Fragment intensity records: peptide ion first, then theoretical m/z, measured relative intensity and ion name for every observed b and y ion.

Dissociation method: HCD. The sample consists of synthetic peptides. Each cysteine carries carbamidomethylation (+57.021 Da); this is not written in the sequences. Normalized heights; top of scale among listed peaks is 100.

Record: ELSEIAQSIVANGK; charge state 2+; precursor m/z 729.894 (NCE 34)
147.11	47	y1
204.13	38	y2
243.13	82	b2
318.18	53	y3
330.17	49	b3
389.21	91	y4
459.21	9	b4
488.28	70	y5
601.37	29	y6
688.40	55	y7
816.46	35	y8
887.49	100	y9
1000.58	13	y10
1216.65	31	y12

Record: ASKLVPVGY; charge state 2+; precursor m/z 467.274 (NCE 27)
159.08	3	b2
182.08	65	y1
239.10	100	y2
250.17	1	b5^2+
287.17	7	b3
298.69	18	b6^2+
338.17	6	y3
348.23	1	b7^2+
376.74	2	b8^2+
400.26	21	b4
435.22	70	y4
499.32	65	b5
534.29	8	y5
596.38	19	b6
695.45	46	b7
752.47	21	b8
775.47	6	y7
862.50	4	y8

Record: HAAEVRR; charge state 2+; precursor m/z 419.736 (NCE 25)
175.12	100	y1
209.10	83	b2
280.14	7	b3
351.21	22	y6^2+
409.18	27	b4
430.29	25	y3
508.25	8	b5
559.33	8	y4
630.37	72	y5
664.35	69	b6
701.41	51	y6

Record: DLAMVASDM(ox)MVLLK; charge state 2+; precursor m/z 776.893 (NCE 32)
147.11	20	y1
229.12	77	b2
260.20	10	y2
300.16	100	b3
431.20	10	b4
865.45	11	y7
952.48	23	y8
1023.52	33	y9
1122.59	16	y10
1324.67	11	y12

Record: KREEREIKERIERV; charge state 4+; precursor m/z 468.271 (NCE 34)
118.09	3	y1
274.19	4	y2
285.20	6	b2
336.71	21	y5^2+
350.20	12	b5^2+
401.23	4	y6^2+
403.23	6	y3
414.25	46	b3
414.72	7	b6^2+
443.27	25	y10^3+
452.26	14	b10^3+
465.28	8	y7^2+
471.26	4	b7^2+
486.28	100	y11^3+
516.31	13	y4
521.82	12	y8^2+
529.29	16	y12^3+
532.97	9	b12^3+
535.31	7	b8^2+
543.29	9	b4
581.33	3	y13^3+
585.00	4	b13^3+
586.34	16	y9^2+
599.83	9	b9^2+

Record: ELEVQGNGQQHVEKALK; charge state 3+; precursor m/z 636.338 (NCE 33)
147.11	21	y1
243.13	35	b2
260.20	19	y2
331.23	18	y3
372.18	26	b3
412.75	1	y7^2+
459.33	14	y4
471.24	4	b4
569.32	18	y10^2+
588.37	15	y5
626.34	11	y11^2+
654.85	100	y12^2+
687.44	11	y6
718.88	34	y13^2+
768.42	38	y14^2+
824.50	20	y7
832.94	28	y15^2+
952.56	7	y8
1137.64	4	y10
1251.68	1	y11
1308.70	7	y12

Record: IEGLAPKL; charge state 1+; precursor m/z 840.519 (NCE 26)
243.13	2	b2
260.20	4	y2
300.16	4	b3
357.25	100	y3
413.24	4	b4
428.29	21	y4
484.28	9	b5
541.37	2	y5
581.33	2	b6
598.39	17	y6
709.42	4	b7
727.43	5	y7

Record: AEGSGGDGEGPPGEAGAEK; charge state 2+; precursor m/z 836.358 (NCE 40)
147.11	20	y1
201.09	53	b2
258.11	19	b3
276.16	17	y2
404.21	48	y4
428.21	8	y9^2+
475.25	61	y5
661.32	23	y7
758.37	61	y8
855.42	100	y9
912.44	87	y10
1098.51	21	y12

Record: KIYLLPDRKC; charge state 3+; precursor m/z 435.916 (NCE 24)
179.05	10	y1
232.13	27	y3^2+
242.19	4	b2
307.14	1	y2
316.21	1	b5^2+
338.17	65	y5^2+
394.71	15	y6^2+
405.25	6	b3
451.25	10	y7^2+
463.24	4	y3
518.33	51	b4
532.78	80	y8^2+
564.35	6	b9^2+
578.27	9	y4
589.32	55	y9^2+
631.42	14	b5
675.32	100	y5
788.41	10	y6
843.50	4	b7
901.49	4	y7
999.60	1	b8
1064.56	1	y8

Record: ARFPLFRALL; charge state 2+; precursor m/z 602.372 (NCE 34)
132.10	80	y1
228.15	38	b2
245.19	45	y2
415.27	28	y7^2+
444.76	55	b7^2+
585.35	31	b5
829.53	100	y7
976.60	67	y8

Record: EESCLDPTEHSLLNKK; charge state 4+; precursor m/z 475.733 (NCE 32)
147.11	22	y1
259.09	7	b2
275.21	5	y2
346.12	4	b3
389.25	7	y3
389.56	17	y10^3+
420.26	9	y7^2+
427.90	2	y11^3+
484.78	7	y8^2+
502.33	8	y4
506.16	20	b4
535.30	21	y9^2+
583.83	100	y10^2+
615.42	3	y5
619.24	4	b5
641.34	14	y11^2+
697.89	3	y12^2+
702.45	11	y6
839.51	10	y7
968.55	5	y8
1069.60	5	y9

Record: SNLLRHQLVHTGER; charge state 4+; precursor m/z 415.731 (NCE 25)
175.12	6	y1
181.10	1	y3^2+
202.08	36	b2
231.62	7	y4^2+
300.15	13	y5^2+
304.16	3	y2
315.17	5	b3
349.68	5	y6^2+
359.52	3	y9^3+
361.18	16	y3
361.21	5	b6^2+
400.23	4	b10^3+
406.22	10	y7^2+
411.56	15	y10^3+
425.24	5	b7^2+
449.25	55	y11^3+
452.92	5	b12^3+
462.23	27	y4
470.25	3	y8^2+
481.78	6	b8^2+
486.95	100	y12^3+
495.94	1	b13^3+
524.96	40	y13^3+
531.31	5	b9^2+
538.78	6	y9^2+
584.35	2	b5
599.29	19	y5
599.84	5	b10^2+
616.83	1	y10^2+
673.38	3	y11^2+
698.36	8	y6
721.41	2	b6
811.44	1	y7
939.50	1	y8
1061.62	2	b9